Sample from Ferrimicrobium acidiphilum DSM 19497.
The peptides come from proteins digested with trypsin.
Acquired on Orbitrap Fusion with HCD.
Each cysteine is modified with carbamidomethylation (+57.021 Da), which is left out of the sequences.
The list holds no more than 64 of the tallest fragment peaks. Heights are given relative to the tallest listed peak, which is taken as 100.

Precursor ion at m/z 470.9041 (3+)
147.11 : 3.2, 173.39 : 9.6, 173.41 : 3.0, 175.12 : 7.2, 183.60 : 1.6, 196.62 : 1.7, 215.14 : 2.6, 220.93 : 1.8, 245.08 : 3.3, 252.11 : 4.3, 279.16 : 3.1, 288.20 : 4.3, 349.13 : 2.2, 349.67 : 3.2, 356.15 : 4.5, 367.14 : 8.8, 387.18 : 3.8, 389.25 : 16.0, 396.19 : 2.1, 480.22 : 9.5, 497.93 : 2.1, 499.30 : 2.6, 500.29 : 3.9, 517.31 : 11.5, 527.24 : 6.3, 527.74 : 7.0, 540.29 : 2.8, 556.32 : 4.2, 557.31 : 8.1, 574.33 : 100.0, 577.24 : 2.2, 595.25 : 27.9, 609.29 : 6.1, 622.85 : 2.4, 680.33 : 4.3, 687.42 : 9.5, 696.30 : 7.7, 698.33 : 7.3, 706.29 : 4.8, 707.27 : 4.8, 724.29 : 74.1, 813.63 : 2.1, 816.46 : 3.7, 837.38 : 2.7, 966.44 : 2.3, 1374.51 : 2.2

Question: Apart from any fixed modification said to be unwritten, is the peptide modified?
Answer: Yes, list deamidation on Q6.

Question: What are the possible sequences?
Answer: HNDLDQ[+0.9840]IGQTLR (confidence 0.99)

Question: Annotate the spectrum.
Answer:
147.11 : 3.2 [?], 173.39 : 9.6 [?], 173.41 : 3.0 [?], 175.12 : 7.2 [y1], 183.60 : 1.6 [?], 196.62 : 1.7 [?], 215.14 : 2.6 [internal-TL], 220.93 : 1.8 [?], 245.08 : 3.3 [internal-DQ[+0.9840]], 252.11 : 4.3 [b2], 279.16 : 3.1 [y5-NH3^2+], 288.20 : 4.3 [y2], 349.13 : 2.2 [b3-H2O], 349.67 : 3.2 [?], 356.15 : 4.5 [?], 367.14 : 8.8 [b3], 387.18 : 3.8 [?], 389.25 : 16.0 [y3], 396.19 : 2.1 [?], 480.22 : 9.5 [b4], 497.93 : 2.1 [?], 499.30 : 2.6 [y4-H2O], 500.29 : 3.9 [y4-NH3], 517.31 : 11.5 [y4], 527.24 : 6.3 [?], 527.74 : 7.0 [?], 540.29 : 2.8 [?], 556.32 : 4.2 [y5-H2O], 557.31 : 8.1 [y5-NH3], 574.33 : 100.0 [y5], 577.24 : 2.2 [b5-H2O], 595.25 : 27.9 [b5], 609.29 : 6.1 [?], 622.85 : 2.4 [?], 680.33 : 4.3 [?], 687.42 : 9.5 [y6], 696.30 : 7.7 [a6], 698.33 : 7.3 [?], 706.29 : 4.8 [b6-H2O], 707.27 : 4.8 [?], 724.29 : 74.1 [b6], 813.63 : 2.1 [?], 816.46 : 3.7 [y7], 837.38 : 2.7 [b7], 966.44 : 2.3 [?], 1374.51 : 2.2 [?]

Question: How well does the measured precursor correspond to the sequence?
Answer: Theoretical m/z = 470.9039, thus error = +0.4 ppm.

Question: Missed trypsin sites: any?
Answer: None.

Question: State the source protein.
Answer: Alanine--tRNA ligase (alaS, A0A0D8FXD1), residues 72 to 83.